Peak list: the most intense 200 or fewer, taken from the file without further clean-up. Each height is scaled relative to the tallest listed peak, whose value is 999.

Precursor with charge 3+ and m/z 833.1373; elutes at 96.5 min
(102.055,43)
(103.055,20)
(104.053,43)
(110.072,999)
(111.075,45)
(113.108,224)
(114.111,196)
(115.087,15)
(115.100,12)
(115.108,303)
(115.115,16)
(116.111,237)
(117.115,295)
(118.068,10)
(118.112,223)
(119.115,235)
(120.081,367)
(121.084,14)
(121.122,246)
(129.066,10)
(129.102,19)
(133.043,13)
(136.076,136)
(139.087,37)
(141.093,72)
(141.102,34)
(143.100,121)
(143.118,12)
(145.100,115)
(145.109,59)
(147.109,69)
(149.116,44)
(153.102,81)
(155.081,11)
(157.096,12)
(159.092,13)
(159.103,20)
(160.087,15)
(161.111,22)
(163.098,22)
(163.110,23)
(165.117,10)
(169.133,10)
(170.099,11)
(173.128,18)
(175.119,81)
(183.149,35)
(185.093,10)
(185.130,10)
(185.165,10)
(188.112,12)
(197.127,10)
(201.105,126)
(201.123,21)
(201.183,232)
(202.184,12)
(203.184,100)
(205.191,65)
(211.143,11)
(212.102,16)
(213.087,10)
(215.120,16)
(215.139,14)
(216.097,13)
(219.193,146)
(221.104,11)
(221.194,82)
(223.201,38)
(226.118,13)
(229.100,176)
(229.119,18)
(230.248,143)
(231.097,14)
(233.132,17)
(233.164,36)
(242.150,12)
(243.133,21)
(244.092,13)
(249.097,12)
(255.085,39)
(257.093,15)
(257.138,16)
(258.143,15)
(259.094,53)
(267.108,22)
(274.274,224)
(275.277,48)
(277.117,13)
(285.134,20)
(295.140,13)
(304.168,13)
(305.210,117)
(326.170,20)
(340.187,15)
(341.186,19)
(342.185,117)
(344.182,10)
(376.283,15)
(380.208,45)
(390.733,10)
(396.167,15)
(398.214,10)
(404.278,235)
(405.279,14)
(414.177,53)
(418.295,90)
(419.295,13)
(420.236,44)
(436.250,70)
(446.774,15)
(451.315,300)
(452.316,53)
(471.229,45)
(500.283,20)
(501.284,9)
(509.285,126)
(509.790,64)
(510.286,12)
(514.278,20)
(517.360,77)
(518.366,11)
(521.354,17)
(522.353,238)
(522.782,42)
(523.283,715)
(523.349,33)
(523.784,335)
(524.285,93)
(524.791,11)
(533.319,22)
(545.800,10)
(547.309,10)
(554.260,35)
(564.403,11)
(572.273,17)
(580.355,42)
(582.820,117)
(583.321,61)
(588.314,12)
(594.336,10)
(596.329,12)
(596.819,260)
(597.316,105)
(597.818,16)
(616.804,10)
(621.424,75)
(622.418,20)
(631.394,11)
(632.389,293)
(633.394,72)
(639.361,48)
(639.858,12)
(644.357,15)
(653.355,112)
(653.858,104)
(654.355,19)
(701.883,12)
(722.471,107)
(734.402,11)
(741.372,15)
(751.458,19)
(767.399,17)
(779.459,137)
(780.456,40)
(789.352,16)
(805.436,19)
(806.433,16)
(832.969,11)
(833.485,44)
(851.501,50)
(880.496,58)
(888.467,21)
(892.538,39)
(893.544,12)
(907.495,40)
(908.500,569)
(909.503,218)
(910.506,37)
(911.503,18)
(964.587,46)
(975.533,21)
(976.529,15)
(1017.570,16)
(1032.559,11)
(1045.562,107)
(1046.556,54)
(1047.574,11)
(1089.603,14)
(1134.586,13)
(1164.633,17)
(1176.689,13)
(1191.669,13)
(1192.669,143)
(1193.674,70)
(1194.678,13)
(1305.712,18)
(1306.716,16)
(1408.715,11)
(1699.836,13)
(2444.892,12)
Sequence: (itraq8)-VLDFEHFLPMLQ(deam)TVAK(itraq8) [secure]
PTMs: an iTRAQ 8-plex tag on the N-terminus, deamidation on Q12 and an iTRAQ 8-plex tag on K16
Precursor error: -0.4 ppm
Explained intensity: 66%
Backbone bonds with an ion: 15 of 15
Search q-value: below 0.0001
From protein: Myosin light polypeptide 6 (MYL6, P60660)
Position in protein: 64-79
Organism: Homo sapiens
Interpreted peaks: {"451.315": "y1", "522.353": "y2", "621.424": "y3", "722.471": "y4", "851.501": "y5", "964.587": "y6", "1192.669": "y8", "1047.574": "y15++", "404.278": "b1", "517.360": "b2", "632.389": "b3", "779.459": "b4", "908.500": "b5", "1045.562": "b6", "523.283": "b6++", "596.819": "b7++", "1305.712": "b8", "653.355": "b8++", "701.883": "b9++", "767.399": "b10++", "888.467": "b12++", "514.278": "b6-H2O++", "644.357": "b8-H2O++", "376.283": "a1", "751.458": "a4", "1017.570": "a6", "173.128": "int TV-CO", "183.149": "int LP-CO", "201.105": "int PM-CO", "201.123": "int TV", "211.143": "int LP", "213.087": "int Q(deam)T-H2O", "215.139": "int LQ(deam)-CO", "229.100": "int PM", "229.119": "int LD", "231.097": "int Q(deam)T", "243.133": "int LQ(deam)", "249.097": "int EH-H2O", "257.138": "int HF-CO", "267.108": "int EH", "277.117": "int FE", "285.134": "int HF", "326.170": "int LQ(deam)T-H2O", "342.185": "int LPM", "344.182": "int LQ(deam)T", "396.167": "int FEH-H2O", "398.214": "int HFL", "414.177": "int FEH", "471.229": "int PMLQ(deam)", "572.273": "int PMLQ(deam)T", "102.055": "imm(E)", "104.053": "imm(M)", "110.072": "imm(H)", "305.210": "tag ion", "113.108": "reporter", "114.111": "reporter", "115.108": "reporter", "115.115": "reporter", "116.111": "reporter", "117.115": "reporter", "118.112": "reporter", "119.115": "reporter", "121.122": "reporter", "111.075": "imm(H) isotope", "405.279": "b1 isotope", "452.316": "y1 isotope", "518.366": "b2 isotope", "523.784": "b6++ isotope", "524.285": "b6++ 2nd isotope", "524.791": "b6++ 3rd isotope", "597.316": "b7++ isotope", "597.818": "b7++ 2nd isotope", "633.394": "b3 isotope", "653.858": "b8++ isotope", "654.355": "b8++ 2nd isotope", "780.456": "b4 isotope", "909.503": "b5 isotope", "910.506": "b5 2nd isotope", "911.503": "b5 3rd isotope", "1193.674": "y8 isotope", "1194.678": "y8 2nd isotope", "1306.716": "b8 isotope"}

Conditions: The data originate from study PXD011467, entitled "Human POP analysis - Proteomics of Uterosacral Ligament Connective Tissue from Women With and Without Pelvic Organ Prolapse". In terms of species, the sample is from Homo sapiens. The peptides result from digestion with trypsin. Instrument = Q Exactive.